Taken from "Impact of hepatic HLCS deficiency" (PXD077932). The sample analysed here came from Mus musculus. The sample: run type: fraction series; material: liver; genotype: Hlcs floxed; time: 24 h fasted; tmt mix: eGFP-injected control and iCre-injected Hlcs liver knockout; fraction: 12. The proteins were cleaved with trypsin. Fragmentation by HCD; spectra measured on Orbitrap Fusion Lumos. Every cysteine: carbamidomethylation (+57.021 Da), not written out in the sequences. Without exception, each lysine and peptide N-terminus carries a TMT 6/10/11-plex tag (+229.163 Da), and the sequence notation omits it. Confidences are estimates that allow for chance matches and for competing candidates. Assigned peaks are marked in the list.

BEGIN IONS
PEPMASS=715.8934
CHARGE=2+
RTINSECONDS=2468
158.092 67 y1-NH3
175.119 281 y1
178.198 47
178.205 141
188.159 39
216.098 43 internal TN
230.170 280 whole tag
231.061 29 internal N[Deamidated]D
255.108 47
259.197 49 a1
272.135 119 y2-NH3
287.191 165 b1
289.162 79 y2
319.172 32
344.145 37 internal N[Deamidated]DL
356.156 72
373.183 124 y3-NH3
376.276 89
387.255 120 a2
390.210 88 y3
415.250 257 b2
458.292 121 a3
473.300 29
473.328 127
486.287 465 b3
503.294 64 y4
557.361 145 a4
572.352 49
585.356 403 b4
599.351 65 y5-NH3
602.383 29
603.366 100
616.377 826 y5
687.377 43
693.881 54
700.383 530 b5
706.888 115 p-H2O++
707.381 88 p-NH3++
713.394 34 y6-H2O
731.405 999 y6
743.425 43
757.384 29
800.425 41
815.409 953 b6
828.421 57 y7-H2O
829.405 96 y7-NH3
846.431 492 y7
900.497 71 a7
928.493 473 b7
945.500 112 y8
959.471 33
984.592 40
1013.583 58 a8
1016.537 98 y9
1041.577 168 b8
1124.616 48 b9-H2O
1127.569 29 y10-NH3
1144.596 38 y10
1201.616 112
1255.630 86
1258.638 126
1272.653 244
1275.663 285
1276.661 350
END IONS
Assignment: GQAVN[Deamidated]DLITNR
Probability: 99%
Alternatives: -
Elemental formula: C57[13C]4H104N17[15N]O21 | Matched intensity: 78% | Source protein: Carboxylesterase 1F (Ces1f, Q91WU0) | Position in protein: 94-104 | Taxon: Mus musculus | Measured neutral mass: 1429.772 Da | Residues whose order the peaks leave open: none